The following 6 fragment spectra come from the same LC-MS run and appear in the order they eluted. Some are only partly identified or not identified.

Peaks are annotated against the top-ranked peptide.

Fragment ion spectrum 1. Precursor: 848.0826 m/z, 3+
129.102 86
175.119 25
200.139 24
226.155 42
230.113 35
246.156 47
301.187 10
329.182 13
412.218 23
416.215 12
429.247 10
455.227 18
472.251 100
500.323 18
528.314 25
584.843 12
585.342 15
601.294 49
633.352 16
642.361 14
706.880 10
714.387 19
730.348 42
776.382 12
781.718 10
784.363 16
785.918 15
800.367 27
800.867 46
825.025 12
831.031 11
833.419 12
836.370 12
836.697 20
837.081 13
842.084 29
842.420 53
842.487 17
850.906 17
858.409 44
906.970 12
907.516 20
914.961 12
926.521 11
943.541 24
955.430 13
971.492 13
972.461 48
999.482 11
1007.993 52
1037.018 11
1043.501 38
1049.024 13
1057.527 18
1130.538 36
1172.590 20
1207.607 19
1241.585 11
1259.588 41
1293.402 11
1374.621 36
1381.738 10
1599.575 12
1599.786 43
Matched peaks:
- y1 +R, 175.119
- y2 +A, 246.156
- y4 +PE, 472.251
- y5 +E, 601.294
- y6 +E, 730.348
- y7 +Q, 858.409
- y8 +N, 972.461
- y9 +A, 1043.501
- y10 +S, 1130.538
- y11 +E, 1259.588
- y14^2+ +PKD, 800.367
- y15^2+ +T, 850.906
- y16^2+ +K, 914.961
- y18^2+ +GE, 1007.993
- y19^2+ +V, 1057.527
- y21^3+ +TQ, 781.718
- y22^2+ +A, 1207.607
- b2 +KA, 200.139
- b3 +T, 301.187
- b4 +Q, 429.247
- b5 +V, 528.314
- b6 +G, 585.342
- b7 +E, 714.387
- b8 +K, 842.487
- b9 +T, 943.541
- b11^2+ +PK, 584.843
- b12^2+ +D, 642.361
- b13^2+ +E, 706.880
- b15^2+ +SA, 785.918
- b17^2+ +NQ, 906.970
- b18^2+ +E, 971.492
- y4-NH3, 455.227
- y8-NH3, 955.430
- y18-NH3^2+, 999.482
- b4-NH3, 412.218
- b9-NH3, 926.521
- b12-H2O^2+, 633.352
- a5, 500.323
- precursor-H2O^3+, 842.084
- precursor-NH3^3+, 842.420
- internal-GEKT, 416.215
- y14^2+ iso1, 800.867
Likeliest peptide: KATQVGEKTPKDESANQEEPEAR - 0.99

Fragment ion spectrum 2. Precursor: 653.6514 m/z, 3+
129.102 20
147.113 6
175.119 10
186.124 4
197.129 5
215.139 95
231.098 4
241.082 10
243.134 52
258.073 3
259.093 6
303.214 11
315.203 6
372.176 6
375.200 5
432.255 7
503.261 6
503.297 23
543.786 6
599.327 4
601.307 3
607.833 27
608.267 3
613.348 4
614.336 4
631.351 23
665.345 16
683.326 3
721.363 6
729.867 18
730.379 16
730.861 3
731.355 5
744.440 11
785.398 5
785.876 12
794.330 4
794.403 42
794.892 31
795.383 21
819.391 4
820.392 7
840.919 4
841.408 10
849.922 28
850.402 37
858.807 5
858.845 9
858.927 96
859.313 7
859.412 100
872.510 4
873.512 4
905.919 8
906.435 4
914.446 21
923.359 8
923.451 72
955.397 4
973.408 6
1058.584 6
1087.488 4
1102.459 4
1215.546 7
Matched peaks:
- y1 +K, 147.113
- y2 +R, 303.214
- y3 +E, 432.255
- y4 +A, 503.297
- y5 +Q, 631.351
- y6 +L, 744.440
- y10^2+, 607.833
- y11^2+ +D, 665.345
- y12^2+ +E, 729.867
- b2 +LE, 243.134
- b3 +E, 372.176
- y1-H2O, 129.102
- y5-H2O, 613.348
- y13-NH3^2+, 785.876
- y14-NH3^2+, 850.402
- a2, 215.139
- internal-EE-CO, 231.098
- internal-EE-H2O, 241.082
- internal-EE, 259.093
Likeliest peptide: LEEEEDRGQQ[Deamidated]LQAERK - 0.55 or LEEEEDRGQ[Deamidated]QLQAERK - 0.40
These differ only in where the modification sits.

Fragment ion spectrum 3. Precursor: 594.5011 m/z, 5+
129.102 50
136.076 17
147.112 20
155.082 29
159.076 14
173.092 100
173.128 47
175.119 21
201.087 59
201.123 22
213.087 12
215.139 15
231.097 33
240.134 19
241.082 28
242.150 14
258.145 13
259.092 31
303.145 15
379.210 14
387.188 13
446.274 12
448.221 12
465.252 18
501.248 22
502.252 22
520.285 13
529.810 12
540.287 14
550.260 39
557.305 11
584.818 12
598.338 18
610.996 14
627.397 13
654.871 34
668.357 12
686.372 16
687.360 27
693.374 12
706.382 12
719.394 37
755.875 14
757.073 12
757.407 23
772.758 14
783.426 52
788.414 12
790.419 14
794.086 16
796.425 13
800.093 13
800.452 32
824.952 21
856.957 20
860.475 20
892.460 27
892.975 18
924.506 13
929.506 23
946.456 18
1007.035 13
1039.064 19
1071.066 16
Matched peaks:
- y1 +K, 147.112
- y8^2+, 529.810
- y9^2+ +H, 598.338
- y10^2+ +L, 654.871
- y11^2+ +E, 719.394
- y12^2+ +Q, 783.426
- y13^2+ +M[Oxidation], 856.957
- y14^2+ +A, 892.460
- y18^3+, 757.073
- b2 +AE, 201.087
- y1-H2O, 129.102
- y2-H2O, 258.145
- a2, 173.092
- y18^3+ iso1, 757.407
Likeliest peptide: AEEEIQKQTQAM[Oxidation]QELHRVELEREK - 0.90

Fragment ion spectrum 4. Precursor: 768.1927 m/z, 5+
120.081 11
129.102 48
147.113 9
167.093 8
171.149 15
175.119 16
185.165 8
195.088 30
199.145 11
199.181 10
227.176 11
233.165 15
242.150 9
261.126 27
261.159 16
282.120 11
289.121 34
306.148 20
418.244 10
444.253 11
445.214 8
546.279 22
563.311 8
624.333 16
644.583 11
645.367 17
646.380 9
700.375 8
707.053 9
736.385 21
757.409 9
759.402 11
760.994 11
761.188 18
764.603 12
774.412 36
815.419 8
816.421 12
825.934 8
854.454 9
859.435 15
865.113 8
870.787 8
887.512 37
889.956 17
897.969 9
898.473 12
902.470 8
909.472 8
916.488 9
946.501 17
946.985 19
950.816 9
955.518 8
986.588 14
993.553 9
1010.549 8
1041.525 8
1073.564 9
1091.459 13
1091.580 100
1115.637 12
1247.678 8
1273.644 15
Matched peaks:
- y1 +R, 175.119
- y3 +KD, 418.244
- y5 +NL, 645.367
- y6 +E, 774.412
- y7^2+ +L, 444.253
- b2 +GH, 195.088
- b3 +S, 282.120
- b19^3+, 707.053
- b23^3+, 865.113
- b5-H2O^2+, 261.126
- b15-H2O^2+, 816.421
- a2, 167.093
Likeliest peptide: GHSEKEVADAIRLNEELKVDEETQEVLENLKDR with an M+1 precursor - 0.90

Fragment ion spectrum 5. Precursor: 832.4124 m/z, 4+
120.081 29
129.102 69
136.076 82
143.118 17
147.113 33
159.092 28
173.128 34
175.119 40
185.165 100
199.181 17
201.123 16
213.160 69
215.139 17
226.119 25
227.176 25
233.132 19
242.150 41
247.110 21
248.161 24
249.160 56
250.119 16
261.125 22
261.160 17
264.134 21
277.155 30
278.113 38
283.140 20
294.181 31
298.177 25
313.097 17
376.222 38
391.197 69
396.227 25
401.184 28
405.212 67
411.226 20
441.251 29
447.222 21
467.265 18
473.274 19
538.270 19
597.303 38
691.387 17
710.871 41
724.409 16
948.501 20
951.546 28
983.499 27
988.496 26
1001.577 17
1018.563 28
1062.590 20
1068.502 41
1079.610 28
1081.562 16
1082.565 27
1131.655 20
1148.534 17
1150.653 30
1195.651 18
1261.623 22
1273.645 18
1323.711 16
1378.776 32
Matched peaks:
- y1 +K, 147.113
- y2 +T, 248.161
- y3 +Y, 411.226
- y4 +W, 597.303
- b2 +IV, 213.160
- b3 +Y, 376.222
- y1-H2O, 129.102
- a2, 185.165
- internal-PSL, 298.177
- internal-YLQ, 405.212
- Y immonium, 136.076
- W immonium, 159.092
Likeliest peptide: IVYLQYPSLIPHHQC[Carbamidomethyl]SQLC[Carbamidomethyl]LYDWYTK with an M+1 precursor - 0.90

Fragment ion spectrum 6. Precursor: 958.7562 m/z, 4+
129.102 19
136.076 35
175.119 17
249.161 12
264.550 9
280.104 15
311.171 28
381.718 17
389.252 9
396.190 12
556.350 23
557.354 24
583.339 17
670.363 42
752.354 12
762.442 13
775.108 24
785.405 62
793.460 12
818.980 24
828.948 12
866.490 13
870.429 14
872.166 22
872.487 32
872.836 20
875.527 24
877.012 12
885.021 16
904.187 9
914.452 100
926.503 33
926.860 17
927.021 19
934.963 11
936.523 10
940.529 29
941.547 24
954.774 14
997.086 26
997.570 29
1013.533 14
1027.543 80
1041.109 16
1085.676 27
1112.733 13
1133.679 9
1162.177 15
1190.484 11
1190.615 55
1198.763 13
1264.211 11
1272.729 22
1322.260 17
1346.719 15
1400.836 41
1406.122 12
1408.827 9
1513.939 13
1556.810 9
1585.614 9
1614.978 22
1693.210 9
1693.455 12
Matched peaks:
- y1 +R, 175.119
- y3 +TL, 389.252
- y5 +GH, 583.339
- y6 +S, 670.363
- y7 +D, 785.405
- y8 +E, 914.452
- y9 +L, 1027.543
- b5, 396.190
- b8 +PIR, 762.442
- b8^2+, 381.718
- b9 +I, 875.527
- b18^2+, 940.529
- b19^2+ +I, 997.086
- b22^3+ +SKD, 775.108
- Y immonium, 136.076
Likeliest peptide: [Gln->pyro-Glu]-QGGLGPIRIPLLSDLTHQISKDYGVYLEDSGHTLR - 0.90

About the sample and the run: Source organism: Homo sapiens. Experimental condition: clinical group: histologically normal; time: fetal; material: gut; extract: basic reversed-phase peptide fractionation; method: basic reversed-phase fractionation, LTQ Orbitrap Elite; fraction: 03. The proteins underwent trypsin digestion. Spectra were acquired by HCD fragmentation.